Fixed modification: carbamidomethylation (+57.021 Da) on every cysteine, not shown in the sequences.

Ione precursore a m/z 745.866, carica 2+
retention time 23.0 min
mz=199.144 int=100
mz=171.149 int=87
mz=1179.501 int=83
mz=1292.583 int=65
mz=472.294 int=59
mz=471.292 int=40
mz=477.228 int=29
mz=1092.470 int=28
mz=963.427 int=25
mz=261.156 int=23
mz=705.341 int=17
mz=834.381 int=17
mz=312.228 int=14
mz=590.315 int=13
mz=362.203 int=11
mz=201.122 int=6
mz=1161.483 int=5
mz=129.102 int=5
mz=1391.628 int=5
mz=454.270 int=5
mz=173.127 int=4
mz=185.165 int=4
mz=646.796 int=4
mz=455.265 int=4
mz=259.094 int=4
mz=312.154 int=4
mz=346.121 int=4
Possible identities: {"VVLSEEEDIDTNK": "high"}
Calculated mass: 1489.7148 Da | Intensity explained: 82% | Bonds covered: 10 of 12 | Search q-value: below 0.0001 | Stretches of unproven order: N12-K13
Matched peaks:
mz=199.144 int=100 = b2
mz=171.149 int=87 = a2
mz=1179.501 int=83 = y10
mz=1292.583 int=65 = y11
mz=472.294 int=59 = unknown
mz=471.292 int=40 = unknown
mz=477.228 int=29 = y4
mz=1092.470 int=28 = y9
mz=963.427 int=25 = y8
mz=261.156 int=23 = y2
mz=705.341 int=17 = y6
mz=834.381 int=17 = y7
mz=312.228 int=14 = b3
mz=590.315 int=13 = y5
mz=362.203 int=11 = y3
mz=201.122 int=6 = internal LS
mz=1161.483 int=5 = y10-H2O
mz=129.102 int=5 = y1-H2O
mz=1391.628 int=5 = unknown
mz=454.270 int=5 = unknown
mz=173.127 int=4 = internal LS-CO
mz=185.165 int=4 = unknown
mz=646.796 int=4 = y11²⁺
mz=455.265 int=4 = unknown
mz=259.094 int=4 = internal EE
mz=312.154 int=4 = unknown
mz=346.121 int=4 = internal SEE

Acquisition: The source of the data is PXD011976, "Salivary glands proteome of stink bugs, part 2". Biological source: Nezara viridula. The sample: material: salivary glands; sex and stage: mature female; extract: soluble protein extract, trypsin digest. Digestion: trypsin. Recorded on Q Exactive Plus.